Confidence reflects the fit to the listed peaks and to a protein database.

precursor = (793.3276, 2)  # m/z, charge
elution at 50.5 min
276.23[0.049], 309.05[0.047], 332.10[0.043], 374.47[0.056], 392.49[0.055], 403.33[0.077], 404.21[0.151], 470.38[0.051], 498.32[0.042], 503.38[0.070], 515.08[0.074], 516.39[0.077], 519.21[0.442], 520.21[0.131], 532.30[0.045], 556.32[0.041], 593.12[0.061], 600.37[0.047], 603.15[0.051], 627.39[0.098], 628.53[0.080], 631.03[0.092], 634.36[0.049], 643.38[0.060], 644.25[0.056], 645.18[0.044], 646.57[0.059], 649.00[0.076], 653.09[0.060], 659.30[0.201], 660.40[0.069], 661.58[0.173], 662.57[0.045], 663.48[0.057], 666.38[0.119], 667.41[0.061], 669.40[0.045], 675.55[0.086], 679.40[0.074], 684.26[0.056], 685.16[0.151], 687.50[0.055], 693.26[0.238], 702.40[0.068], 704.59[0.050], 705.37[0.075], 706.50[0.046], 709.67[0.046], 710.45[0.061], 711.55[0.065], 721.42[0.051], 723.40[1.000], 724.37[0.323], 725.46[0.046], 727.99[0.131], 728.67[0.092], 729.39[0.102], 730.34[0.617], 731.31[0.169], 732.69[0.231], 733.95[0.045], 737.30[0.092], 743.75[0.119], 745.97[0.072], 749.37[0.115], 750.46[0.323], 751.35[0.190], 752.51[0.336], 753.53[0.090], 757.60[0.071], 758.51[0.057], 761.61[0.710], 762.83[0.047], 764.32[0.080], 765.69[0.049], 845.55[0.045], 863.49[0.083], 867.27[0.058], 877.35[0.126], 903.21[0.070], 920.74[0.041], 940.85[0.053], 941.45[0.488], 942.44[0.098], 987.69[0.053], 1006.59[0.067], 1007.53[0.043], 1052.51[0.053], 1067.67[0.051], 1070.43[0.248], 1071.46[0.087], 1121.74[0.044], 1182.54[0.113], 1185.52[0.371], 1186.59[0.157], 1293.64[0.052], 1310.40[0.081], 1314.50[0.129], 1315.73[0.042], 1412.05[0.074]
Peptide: ISAEDEM(+15.99)AGM(+15.99)DQTR
Posterior probability: 0.99
Modified residues: oxidation on M7 and oxidation on M10
Mass error: +0.7 ppm
Bonds covered: 10 of 13
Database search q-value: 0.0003
Assignments:
- 276.23: y2
- 404.21: y3
- 498.32: b5-H2O
- 516.39: b5
- 519.21: y4
- 520.21: y4 M+1
- 627.39: b6-H2O
- 666.38: y5
- 667.41: y5 M+1
- 693.26: y12^2+
- 705.37: y6-H2O
- 723.40: y6
- 724.37: y6 M+1
- 727.99: y13-H2O^2+
- 764.32: a7
- 863.49: b8
- 941.45: y8
- 942.44: y8 M+1
- 1052.51: y9-H2O
- 1070.43: y9
- 1071.46: y9 M+1
- 1182.54: b11
- 1185.52: y10
- 1186.59: y10 M+1
- 1310.40: b12
- 1314.50: y11

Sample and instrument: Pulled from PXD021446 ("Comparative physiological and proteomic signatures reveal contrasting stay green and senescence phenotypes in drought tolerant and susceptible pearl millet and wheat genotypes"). The study's record names Triticum aestivum and [Pennisetum] glaucum subsp. monodii. SDS/phenol protein extraction, SDS-PAGE pre-fractionation, in-gel trypsin digestion; 1 µg peptides on EASY-Spray C18 50 cm column, 90 min gradient, nESI-MS/MS on LTQ Orbitrap Elite, top-20 CID data-dependent acquisition; NSAF label-free quantification. Conditions of this sample: extract: total protein, SDS-PAGE pre-fractionated, in-gel tryptic digest. The digesting enzyme was trypsin. Measured on LTQ Orbitrap Elite (CID). Fragment tolerance: 0.5 m/z.